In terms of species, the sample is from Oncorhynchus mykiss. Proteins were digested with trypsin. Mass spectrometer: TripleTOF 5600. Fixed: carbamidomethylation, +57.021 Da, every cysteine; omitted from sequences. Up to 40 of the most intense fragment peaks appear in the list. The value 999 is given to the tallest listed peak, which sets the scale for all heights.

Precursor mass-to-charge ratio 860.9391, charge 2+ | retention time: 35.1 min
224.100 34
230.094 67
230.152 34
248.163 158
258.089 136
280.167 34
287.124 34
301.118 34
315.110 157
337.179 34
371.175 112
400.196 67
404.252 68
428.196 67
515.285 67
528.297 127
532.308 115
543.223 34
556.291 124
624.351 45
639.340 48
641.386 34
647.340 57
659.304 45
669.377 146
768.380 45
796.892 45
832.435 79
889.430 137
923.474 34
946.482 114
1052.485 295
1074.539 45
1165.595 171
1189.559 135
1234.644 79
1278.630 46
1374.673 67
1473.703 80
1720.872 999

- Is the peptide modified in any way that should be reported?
  Nope.

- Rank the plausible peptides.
  * KGPCIIYNQDQGVTK	99%

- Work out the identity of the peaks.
  230.094 → int(PC-CO)
230.152 → y2-H2O
248.163 → y2
258.089 → int(PC)
315.110 → int(GPC)
371.175 → int(PCI)
404.252 → y4
428.196 → int(GPCI)
515.285 → y5-NH3
528.297 → a5
532.308 → y5
556.291 → b5
647.340 → y6
659.304 → b11++
669.377 → b6
768.380 → y13++
796.892 → y14++
832.435 → b7
889.430 → y8
946.482 → b8
1052.485 → y9
1074.539 → b9
1165.595 → y10
1189.559 → b10
1374.673 → b12
1473.703 → b13
1720.872 → prec

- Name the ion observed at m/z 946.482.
  That peak, m/z 946.482, is b8: the first 8 residues (KGPCIIYN), charge 1+.

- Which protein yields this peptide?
  Large ribosomal subunit protein uL4 C-terminal domain-containing protein (GSONMT00043664001, A0A060YE83), residues 228 to 242 (shared; other genes: 5).

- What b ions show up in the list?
  b5, b6, b7, b8, b9, b10, b11, b12 and b13.